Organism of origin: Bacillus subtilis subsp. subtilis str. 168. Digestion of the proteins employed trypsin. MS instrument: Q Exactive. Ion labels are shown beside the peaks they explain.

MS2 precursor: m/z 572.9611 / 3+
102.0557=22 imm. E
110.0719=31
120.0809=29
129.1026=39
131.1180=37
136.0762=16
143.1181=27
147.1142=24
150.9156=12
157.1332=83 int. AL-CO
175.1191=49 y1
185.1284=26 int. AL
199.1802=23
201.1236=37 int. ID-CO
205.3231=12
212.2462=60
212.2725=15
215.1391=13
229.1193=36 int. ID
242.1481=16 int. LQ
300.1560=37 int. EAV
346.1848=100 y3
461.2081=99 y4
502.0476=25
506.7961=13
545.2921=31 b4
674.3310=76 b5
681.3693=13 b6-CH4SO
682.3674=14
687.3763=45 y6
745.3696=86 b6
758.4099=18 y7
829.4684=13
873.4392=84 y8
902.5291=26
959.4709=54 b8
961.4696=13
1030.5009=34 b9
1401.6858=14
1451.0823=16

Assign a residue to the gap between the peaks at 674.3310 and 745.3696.
Taking the difference yields 71.0386, in agreement with alanine (A), residue mass 71.0371.

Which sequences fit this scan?
RM[+15.9949]LQEAVDALIDNGR (confident, 99%)

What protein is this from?
DNA-directed RNA polymerase subunit beta' (rpoC, P37871), residues 286 to 300.

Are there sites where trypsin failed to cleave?
1 altogether: after R1.